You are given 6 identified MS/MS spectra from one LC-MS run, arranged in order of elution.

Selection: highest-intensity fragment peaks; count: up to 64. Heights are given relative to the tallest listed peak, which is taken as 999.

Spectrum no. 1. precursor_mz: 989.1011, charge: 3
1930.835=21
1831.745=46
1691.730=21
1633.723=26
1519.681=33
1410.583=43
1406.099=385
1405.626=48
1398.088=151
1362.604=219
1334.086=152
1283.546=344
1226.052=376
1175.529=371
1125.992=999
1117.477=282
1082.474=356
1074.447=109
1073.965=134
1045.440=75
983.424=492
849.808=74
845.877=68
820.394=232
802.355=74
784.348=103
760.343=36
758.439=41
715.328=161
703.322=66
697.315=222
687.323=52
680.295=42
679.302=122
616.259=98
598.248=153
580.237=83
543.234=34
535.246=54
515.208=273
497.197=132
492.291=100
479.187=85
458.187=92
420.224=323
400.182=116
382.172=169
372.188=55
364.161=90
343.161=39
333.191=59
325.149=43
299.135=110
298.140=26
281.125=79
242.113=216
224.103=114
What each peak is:
333.191	y2+
420.224	y3+
535.246	y4+
820.394	y6+
1405.626	y12+
703.322	y12++
1519.681	y13+
760.343	y13++
1633.723	y14+
845.877	y15++
1082.474	y20++
1125.992	y21++
1175.529	y22++
1226.052	y23++
1283.546	y24++
1334.086	y25++
1362.604	y26++
1406.099	y27++
242.113	b3+
299.135	b4+
400.182	b5+
515.208	b6+
616.259	b7+
715.328	b8+
802.355	b9+
1045.440	y19-NH3++
1073.965	y20-NH3++
1117.477	y21-NH3++
224.103	b3-H2O+
281.125	b4-H2O+
382.172	b5-H2O+
497.197	b6-H2O+
598.248	b7-H2O+
697.315	b8-H2O+
784.348	b9-H2O+
372.188	a5+
983.424	precursor-NH3+++
343.161	internal PSGT
458.187	internal PSGTD
Potential peptides:
1. GPSGTDTVSGQSNSGNNGNNGKDREDSWK, probability 0.99
Explained intensity: 86%; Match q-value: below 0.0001; Neutral mass: 2964.281 Da; Order not fixed by the main ion series: G1-P2, G10-S14, G18-D23, R24-E25, W28-K29

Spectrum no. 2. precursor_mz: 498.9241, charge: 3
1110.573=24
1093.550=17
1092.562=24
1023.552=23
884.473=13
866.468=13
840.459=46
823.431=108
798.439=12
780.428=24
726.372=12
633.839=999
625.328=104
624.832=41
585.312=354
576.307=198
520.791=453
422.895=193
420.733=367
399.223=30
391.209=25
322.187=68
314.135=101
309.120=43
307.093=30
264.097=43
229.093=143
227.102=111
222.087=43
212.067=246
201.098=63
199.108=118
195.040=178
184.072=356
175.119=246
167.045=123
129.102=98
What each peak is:
175.119	y1+
840.459	y6+
420.733	y6++
520.791	y8++
585.312	y9++
633.839	y10++
422.895	y10+++
229.093	b2+
726.372	y5-NH3+
823.431	y6-NH3+
1023.552	y8-NH3+
576.307	y9-H2O++
624.832	y10-H2O++
625.328	y10-NH3++
212.067	b2-NH3+
309.120	b3-NH3+
201.098	a2+
199.108	internal PE-CO
227.102	internal PE
314.135	internal PES
Potential peptides:
1. NNPESLPQHFRR, probability 0.90
Explained intensity: 78%; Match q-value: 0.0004; Neutral mass: 1493.750 Da; Order not fixed by the main ion series: S5-L6, P7-R11

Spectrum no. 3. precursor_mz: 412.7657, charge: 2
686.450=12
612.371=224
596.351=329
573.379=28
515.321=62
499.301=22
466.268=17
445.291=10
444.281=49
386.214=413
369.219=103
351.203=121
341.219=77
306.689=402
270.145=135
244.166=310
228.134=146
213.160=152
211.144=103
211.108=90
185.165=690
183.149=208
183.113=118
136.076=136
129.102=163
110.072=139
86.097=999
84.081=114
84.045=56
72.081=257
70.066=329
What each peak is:
244.166	y2+
444.281	y4+
515.321	y5+
612.371	y6+
306.689	y6++
213.160	b2+
129.102	y1-H2O+
185.165	a2+
183.149	internal IP-CO
211.144	internal IP
270.145	internal PAT
466.268	internal PATVP
70.066	immonium P
72.081	immonium V
84.081	immonium K-NH3
86.097	immonium L/I
Potential peptides:
1. VIPATVPK, probability 0.95
Explained intensity: 70%; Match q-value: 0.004; Neutral mass: 823.517 Da; Order not fixed by the main ion series: V1-I2, T5-V6, P7-K8

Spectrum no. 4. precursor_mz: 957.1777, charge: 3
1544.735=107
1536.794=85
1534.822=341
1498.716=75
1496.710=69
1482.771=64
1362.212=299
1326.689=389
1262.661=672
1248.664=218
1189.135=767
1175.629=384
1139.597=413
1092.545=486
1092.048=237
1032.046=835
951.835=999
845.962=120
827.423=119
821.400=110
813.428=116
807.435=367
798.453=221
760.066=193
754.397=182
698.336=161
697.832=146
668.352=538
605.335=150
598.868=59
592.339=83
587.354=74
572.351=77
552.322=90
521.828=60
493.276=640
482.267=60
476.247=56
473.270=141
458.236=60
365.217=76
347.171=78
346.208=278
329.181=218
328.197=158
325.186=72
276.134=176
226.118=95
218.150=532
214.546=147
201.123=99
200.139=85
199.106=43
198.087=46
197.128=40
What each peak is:
218.150	y2+
346.208	y3+
493.276	y4+
592.339	y5+
807.435	y7+
668.352	y12++
798.453	b8+
605.335	b12++
1534.822	b15+
845.962	b16++
1032.046	b20++
1139.597	b22++
1189.135	b23++
1262.661	b24++
1326.689	b25++
1362.212	b26++
200.139	y2-H2O+
201.123	y2-NH3+
328.197	y3-H2O+
329.181	y3-NH3+
476.247	y4-NH3+
276.134	internal FQ
325.186	internal PLN
347.171	internal FQA
Potential peptides:
1. RIPSAVSSPLNSPLDRSGIDNTVFQAK, probability 0.90
Explained intensity: 61%; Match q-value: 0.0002; Neutral mass: 2868.511 Da; Order not fixed by the main ion series: R1-S8, P9-S12, P13-D15, S17-D20, N21-T22

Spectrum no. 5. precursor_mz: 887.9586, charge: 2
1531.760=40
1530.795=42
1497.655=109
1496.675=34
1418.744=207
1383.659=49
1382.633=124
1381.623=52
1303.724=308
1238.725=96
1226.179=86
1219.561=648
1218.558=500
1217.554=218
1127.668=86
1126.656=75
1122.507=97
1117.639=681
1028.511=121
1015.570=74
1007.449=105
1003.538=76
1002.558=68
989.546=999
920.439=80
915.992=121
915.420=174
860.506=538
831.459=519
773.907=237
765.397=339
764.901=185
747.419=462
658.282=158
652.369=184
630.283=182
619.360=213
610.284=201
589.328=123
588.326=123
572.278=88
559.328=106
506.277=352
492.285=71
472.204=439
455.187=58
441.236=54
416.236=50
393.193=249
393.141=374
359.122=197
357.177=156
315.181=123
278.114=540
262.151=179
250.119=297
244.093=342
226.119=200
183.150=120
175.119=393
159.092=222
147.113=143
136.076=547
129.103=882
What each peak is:
175.119	y1+
262.151	y2+
393.193	y3+
506.277	y4+
619.360	y5+
747.419	y6+
860.506	y7+
989.546	y8+
1117.639	y9+
559.328	y9++
1303.724	y10+
652.369	y10++
1418.744	y11+
773.907	y12++
357.177	b3+
472.204	b4+
658.282	b5+
915.420	b7+
1028.511	b8+
764.901	y12-H2O++
765.397	y12-NH3++
244.093	internal DQ
315.181	internal WK
359.122	internal DQD
159.092	immonium W
Potential peptides:
1. LDQDWKEIQILMSR, probability 0.99
Explained intensity: 51%; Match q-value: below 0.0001; Neutral mass: 1773.903 Da; Order not fixed by the main ion series: L1-D2

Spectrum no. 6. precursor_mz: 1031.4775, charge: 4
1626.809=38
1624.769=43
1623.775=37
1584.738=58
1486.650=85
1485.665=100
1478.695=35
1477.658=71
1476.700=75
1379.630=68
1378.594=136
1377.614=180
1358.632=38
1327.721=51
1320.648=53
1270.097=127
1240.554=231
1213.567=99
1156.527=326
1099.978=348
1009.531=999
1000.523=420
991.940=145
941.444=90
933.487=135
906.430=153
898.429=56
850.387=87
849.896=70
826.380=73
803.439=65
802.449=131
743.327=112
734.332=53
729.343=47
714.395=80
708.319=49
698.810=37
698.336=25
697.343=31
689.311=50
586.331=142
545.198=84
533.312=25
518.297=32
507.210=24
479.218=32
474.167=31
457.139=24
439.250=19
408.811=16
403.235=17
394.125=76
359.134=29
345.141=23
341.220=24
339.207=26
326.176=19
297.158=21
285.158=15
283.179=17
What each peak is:
403.235	y3+
697.343	y5+
826.380	y6+
1240.554	y10+
1377.614	y11+
689.311	y11++
1476.700	y12+
1623.775	y13+
991.940	y18++
1099.978	y20++
1156.527	y21++
1270.097	y23++
359.134	b3+
474.167	b4+
545.198	b5+
1485.665	b14+
743.327	b14++
1584.738	b15+
849.896	b16++
906.430	b17++
698.810	b13-H2O++
734.332	b14-H2O++
285.158	internal AVN
341.220	internal NLI
345.141	internal DTGA
1624.769	y13+ 13C
Potential peptides:
1. WGDDAPKEEIDTGAVNLIESGACGAFVHGLEDEMYEVR, probability 0.90
Explained intensity: 43%; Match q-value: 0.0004; Neutral mass: 4121.881 Da; Order not fixed by the main ion series: W1-D3, P6-A14, E19-S20, G21-A25, G29-D32, M34-Y35, E36-R38

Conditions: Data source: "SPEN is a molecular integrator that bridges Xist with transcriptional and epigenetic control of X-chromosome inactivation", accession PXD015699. The sample analysed here came from Mus musculus. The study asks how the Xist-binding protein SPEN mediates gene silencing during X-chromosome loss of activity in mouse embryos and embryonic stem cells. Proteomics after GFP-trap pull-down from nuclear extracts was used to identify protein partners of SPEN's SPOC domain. Conditions of this sample: material: nuclear extract; extract: GFP-trap immunoprecipitate. The sample was digested using trypsin. Acquisition details: instrument Q Exactive HF-X, fragmentation HCD.